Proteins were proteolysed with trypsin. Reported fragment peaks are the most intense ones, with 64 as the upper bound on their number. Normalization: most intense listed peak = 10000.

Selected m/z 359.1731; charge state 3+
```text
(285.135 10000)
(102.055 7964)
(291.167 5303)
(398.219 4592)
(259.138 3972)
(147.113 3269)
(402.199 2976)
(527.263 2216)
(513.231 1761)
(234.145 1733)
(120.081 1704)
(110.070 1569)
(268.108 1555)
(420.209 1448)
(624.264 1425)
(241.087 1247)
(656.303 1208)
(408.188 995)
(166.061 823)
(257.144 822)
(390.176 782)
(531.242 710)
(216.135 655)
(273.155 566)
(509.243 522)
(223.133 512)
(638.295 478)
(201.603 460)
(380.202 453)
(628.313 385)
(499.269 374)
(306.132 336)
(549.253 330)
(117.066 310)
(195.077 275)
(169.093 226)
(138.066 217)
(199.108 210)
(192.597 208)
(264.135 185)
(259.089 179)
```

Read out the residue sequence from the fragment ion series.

From precursor m/z 359.1731 and charge 3+, the neutral mass comes to 1074.497 Da.

y-ion ladder, read starting at the C-terminus, from H2O plus a proton (19.018):
y1 147.113: +128.095 = K
y2 234.145: +87.032 = S
y3 291.167: +57.022 = G
y4 420.209: +129.042 = E
y5 549.253: +129.044 = E
Spacing between the final y ion and MH+: 526.25 = a stretch of undetermined residues

Stepping through the b ions from the N-terminus, beginning from a proton (1.007):
b2 285.135: +284.128 = a gap that could be F + H
b3 398.219: +113.084 = L/I
b4 527.263: +129.044 = E
b5 656.303: +129.040 = E

Partial sequence: [gap 284.128]LEEEGSK. Each L may be isoleucine.

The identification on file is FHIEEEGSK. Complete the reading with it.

284.128: FH, 284.127 by calculation
The whole peptide comes to 1074.498 Da, against 1074.497 measured.

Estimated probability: 99%
Ions assigned: 285.135 -> b2 | 102.055 -> immonium E | 291.167 -> y3 | 398.219 -> b3 | 147.113 -> y1 | 402.199 -> y4-H2O | 527.263 -> b4 | 234.145 -> y2 | 120.081 -> immonium F | 110.070 -> immonium H | 420.209 -> y4 | 656.303 -> b5 | 531.242 -> y5-H2O | 216.135 -> y2-H2O | 273.155 -> y3-H2O | 638.295 -> b5-H2O | 201.603 -> y4-H2O++ | 628.313 -> a5 | 499.269 -> a4 | 549.253 -> y5 | 264.135 -> b4++